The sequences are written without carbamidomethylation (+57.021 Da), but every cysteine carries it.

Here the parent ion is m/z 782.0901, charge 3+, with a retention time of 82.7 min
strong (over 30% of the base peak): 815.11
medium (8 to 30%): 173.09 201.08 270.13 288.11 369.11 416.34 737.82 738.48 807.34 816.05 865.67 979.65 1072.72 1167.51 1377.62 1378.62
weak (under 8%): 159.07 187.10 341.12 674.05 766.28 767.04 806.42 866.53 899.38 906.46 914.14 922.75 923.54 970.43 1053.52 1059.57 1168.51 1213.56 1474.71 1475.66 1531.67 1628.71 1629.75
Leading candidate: TVSVLDTPGPPINFVFEDIRK
Confidence: 99%
Modified residues: none | Formula: C108H170N26O32 | Monoisotopic mass: 2343.2474 Da | Precursor mass error: +0.4 ppm | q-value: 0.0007 | Observed mass: 2343.248 Da
Assignments:
a(2) 173.09
b(2) 201.08
b(3)-H2O 270.13
b(3) 288.11
b(4)-H2O 369.11
y(3) 416.34
y(12) 2+ 737.82
y(13) 2+ 766.28
y(6) 807.34
y(14) 2+ 815.11
y(15) 2+ 865.67
y(7) 906.46
y(16)-H2O 2+ 914.14
y(16) 2+ 922.75
y(17)-H2O 2+ 970.43
y(17) 2+ 979.65
y(8) 1053.52
y(19) 2+ 1072.72
y(9) 1167.51
y(9) isotope 1168.51
y(11) 1377.62
y(11) isotope 1378.62
y(12) 1474.71
y(12) isotope 1475.66
y(13) 1531.67
y(14) 1628.71
y(14) isotope 1629.75

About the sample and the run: The sample originates from Homo sapiens. Sample details: material: skeletal muscle biopsy; clinical group: healthy (no neuromuscular disorder); extract: whole tissue protein lysate, tryptic digest. Cleavage enzyme: trypsin. The mass spectrometer used was Orbitrap Fusion Lumos, with HCD as the fragmentation method. The fragment scans are low resolution (about ±0.5 m/z).